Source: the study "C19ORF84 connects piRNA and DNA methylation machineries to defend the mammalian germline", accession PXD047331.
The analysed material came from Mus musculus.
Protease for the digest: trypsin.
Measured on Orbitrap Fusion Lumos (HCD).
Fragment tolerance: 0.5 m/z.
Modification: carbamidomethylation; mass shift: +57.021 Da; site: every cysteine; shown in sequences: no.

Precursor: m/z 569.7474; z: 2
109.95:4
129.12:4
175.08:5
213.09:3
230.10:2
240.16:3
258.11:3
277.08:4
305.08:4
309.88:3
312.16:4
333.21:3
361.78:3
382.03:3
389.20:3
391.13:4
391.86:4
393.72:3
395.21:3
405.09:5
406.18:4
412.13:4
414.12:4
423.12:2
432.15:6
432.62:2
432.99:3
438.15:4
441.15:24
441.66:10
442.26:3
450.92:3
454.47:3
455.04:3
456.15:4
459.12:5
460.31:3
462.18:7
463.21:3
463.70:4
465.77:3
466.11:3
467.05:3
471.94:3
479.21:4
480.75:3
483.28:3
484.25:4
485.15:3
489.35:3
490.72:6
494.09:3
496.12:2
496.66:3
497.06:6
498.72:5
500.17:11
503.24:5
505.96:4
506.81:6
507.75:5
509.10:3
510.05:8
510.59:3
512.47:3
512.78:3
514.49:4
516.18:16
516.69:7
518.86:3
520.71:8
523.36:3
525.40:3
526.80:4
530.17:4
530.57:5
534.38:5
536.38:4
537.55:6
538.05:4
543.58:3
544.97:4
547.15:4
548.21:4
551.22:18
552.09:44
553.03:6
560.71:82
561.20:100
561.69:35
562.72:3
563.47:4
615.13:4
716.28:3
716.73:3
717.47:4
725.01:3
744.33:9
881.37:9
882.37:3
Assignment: QEHEDSTHR (confidence 99%)
Modifications: none | Molecular formula: C44H67N17O19 | Calculated monoisotopic mass: 1137.4799 Da | Precursor error: +0.3 ppm | Backbone bonds with an ion: 5 of 8 | Protein: Serine/threonine-protein kinase MRCK beta (Cdc42bpb, Q7TT50) | Precursor neutral mass: 1137.480 Da | Order taken from the database: Q1-E2, E4-D5, S6-T7
Matched peaks:
- y1, 175.08
- a2, 230.10
- b2-18, 240.16
- b2, 258.11
- y2, 312.16
- y7^2, 441.15
- y4, 500.17
- precursor-18^2, 561.20
- y6, 744.33
- y7, 881.37
- y7 isotope, 882.37